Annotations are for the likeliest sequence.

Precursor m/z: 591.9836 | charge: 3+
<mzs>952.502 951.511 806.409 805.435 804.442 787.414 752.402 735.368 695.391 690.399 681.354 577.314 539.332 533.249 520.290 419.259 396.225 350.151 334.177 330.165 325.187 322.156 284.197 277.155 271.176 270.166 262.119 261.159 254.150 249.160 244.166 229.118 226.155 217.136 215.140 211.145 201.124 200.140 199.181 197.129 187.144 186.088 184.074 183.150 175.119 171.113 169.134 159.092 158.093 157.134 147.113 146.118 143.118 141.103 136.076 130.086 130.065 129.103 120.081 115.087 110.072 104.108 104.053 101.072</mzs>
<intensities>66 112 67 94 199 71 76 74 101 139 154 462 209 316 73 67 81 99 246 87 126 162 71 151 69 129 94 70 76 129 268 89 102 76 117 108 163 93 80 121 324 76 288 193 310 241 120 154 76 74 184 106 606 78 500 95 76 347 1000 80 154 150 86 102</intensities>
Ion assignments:
mz,ion
175.119,y1 +R
520.290,y4 +TMI
577.314,y5 +G
690.399,y6 +I
804.442,y7 +N
951.511,y8 +F
681.354,b6
752.402,b7 +A
158.093,y1-NH3
271.176,y2-NH3
787.414,y7-NH3
735.368,b7-NH3
806.409,b8-NH3
101.072,a1
325.187,internal-PIN
396.225,internal-PINA
104.053,immonium M
120.081,immonium F
Proposed sequence: QLDPINAAFNIGTMIR
Reliability: firm
PTMs: none
Elemental formula: C78H128N22O23S
Calculated monoisotopic mass: 1772.9243 Da
Error: +2.6 ppm
From protein: 2-methylcitrate dehydratase (NCU00680, Q7SHX3)
Residues: 150-165
Cleavage: one end was not made by the enzyme

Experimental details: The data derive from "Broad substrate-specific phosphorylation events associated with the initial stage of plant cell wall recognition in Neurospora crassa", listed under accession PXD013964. Biological source: Neurospora crassa. The sample: strain: FGSC 2489; genotype: wild type; medium: Vogel's salts, pre-grown on 2% sucrose; treatment: D-galacturonic acid + L-rhamnose; dose: 1 mM each; time: 2 minute. Proteolytic enzyme: trypsin. Data acquired on Q Exactive.